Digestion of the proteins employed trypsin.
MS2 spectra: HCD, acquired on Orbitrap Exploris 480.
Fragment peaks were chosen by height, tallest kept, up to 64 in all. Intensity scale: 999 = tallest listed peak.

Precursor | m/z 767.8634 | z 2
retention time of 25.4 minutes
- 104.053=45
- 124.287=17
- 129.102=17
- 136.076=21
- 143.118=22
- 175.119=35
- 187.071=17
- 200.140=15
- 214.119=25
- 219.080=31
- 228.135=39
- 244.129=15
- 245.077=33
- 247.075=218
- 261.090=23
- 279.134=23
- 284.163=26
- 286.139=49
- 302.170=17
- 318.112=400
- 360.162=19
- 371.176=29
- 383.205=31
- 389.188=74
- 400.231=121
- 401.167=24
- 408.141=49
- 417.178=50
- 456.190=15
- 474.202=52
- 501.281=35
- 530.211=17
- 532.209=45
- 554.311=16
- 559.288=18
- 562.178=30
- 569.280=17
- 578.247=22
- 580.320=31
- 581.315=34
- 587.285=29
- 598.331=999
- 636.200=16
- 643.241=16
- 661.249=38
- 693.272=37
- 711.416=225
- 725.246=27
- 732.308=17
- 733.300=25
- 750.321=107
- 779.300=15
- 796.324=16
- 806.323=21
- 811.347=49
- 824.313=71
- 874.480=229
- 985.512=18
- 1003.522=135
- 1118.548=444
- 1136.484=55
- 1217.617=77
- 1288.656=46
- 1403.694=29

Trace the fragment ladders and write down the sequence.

The precursor sits at m/z 767.8634 with charge 2+, so the neutral mass is 1533.712 Da.

Starting from water plus a proton (19.018), the y series reads from the C-terminus:
y1 175.119: +156.101 = R
y3 400.231: +225.112 = maybe P + Q; order not shown
y4 501.281: +101.050 = T
y5 598.331: +97.050 = P
y6 711.416: +113.085 = L/I
y7 874.480: +163.064 = Y
y8 1003.522: +129.042 = E
y9 1118.548: +115.026 = D
y10 1217.617: +99.069 = V
y11 1288.656: +71.039 = A
y12 1403.694: +115.038 = D
Step from the last y ion to MH+: 131.03 = M

The b-ion series, read from the N-terminus, with a start of 1.007 (one proton):
b2 247.075: +246.068 = maybe D + M; order not shown
b3 318.112: +71.037 = A
b4 417.178: +99.066 = V
b5 532.209: +115.031 = D
b6 661.249: +129.040 = E
b7 824.313: +163.064 = Y

Result: MDAVDEYLPT[225.112 Da]R, incomplete where a mass is shown. Each L may be isoleucine.

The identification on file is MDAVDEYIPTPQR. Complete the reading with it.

- PQ: calculated 225.111, observed 225.112
Its calculated mass is 1533.713 Da, and the precursor gives 1533.712.

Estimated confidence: 99%
Interpreted peaks: 104.053 (immonium M) | 136.076 (immonium Y) | 175.119 (y1) | 187.071 (internal DA) | 219.080 (a2) | 245.077 (internal DE) | 247.075 (b2) | 286.139 (internal DAV) | 318.112 (b3) | 383.205 (y3-NH3) | 389.188 (a4) | 400.231 (y3) | 401.167 (internal DAVD) | 408.141 (internal DEY) | 417.178 (b4) | 501.281 (y4) | 532.209 (b5) | 580.320 (y5-H2O) | 598.331 (y5) | 643.241 (b6-H2O) | 661.249 (b6) | 711.416 (y6) | 796.324 (a7) | 824.313 (b7) | 874.480 (y7) | 985.512 (y8-H2O) | 1003.522 (y8) | 1118.548 (y9) | 1217.617 (y10) | 1288.656 (y11) | 1403.694 (y12)